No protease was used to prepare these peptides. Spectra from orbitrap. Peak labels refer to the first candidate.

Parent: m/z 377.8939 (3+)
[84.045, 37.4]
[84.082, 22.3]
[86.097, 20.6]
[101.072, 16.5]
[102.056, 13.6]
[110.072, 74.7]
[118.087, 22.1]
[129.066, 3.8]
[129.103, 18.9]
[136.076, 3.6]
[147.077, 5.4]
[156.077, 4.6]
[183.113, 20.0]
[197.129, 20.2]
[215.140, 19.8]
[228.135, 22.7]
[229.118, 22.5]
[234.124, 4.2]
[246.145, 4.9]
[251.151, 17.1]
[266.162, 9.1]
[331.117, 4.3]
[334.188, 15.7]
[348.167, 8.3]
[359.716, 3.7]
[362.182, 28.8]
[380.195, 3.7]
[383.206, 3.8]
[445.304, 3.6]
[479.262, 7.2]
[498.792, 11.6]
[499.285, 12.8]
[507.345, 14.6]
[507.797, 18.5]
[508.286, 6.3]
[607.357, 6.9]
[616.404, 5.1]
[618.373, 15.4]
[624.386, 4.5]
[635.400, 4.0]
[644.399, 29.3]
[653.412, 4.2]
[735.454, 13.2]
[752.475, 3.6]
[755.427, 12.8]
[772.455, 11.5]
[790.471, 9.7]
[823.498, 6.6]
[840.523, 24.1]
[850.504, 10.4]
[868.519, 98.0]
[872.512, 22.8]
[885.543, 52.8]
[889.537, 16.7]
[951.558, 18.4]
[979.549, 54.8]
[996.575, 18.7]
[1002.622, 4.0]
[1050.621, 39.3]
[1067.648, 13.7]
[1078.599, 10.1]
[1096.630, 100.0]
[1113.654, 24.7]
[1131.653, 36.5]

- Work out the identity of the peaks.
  {"y1 +V": 118.087, "y2 +Q": 246.145, "y3 +H": 383.206, "y5 +KL": 624.386, "y6 +K": 752.475, "y7 +H": 889.537, "y8 +L": 1002.622, "b3 +ELH": 380.195, "b4 +K": 508.286, "b8^2": 507.797, "y2-H2O": 228.135, "y2-NH3": 229.118, "y4-NH3": 479.262, "y5-NH3": 607.357, "y6-NH3": 735.454, "y7-NH3": 872.512, "b3-H2O": 362.182, "b5-H2O": 618.373, "b7-H2O": 868.519, "b8-H2O": 996.575, "b8-H2O^2": 498.792, "b8-NH3^2": 499.285, "a1": 102.056, "a2": 215.140, "LHKK internal": 507.345, "imm E-H2O": 84.045, "imm K-NH3": 84.082, "imm L/I": 86.097, "imm Q": 101.072, "imm H": 110.072}

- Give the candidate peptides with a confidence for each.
  ELHKKLHQV
Conf.: 0.99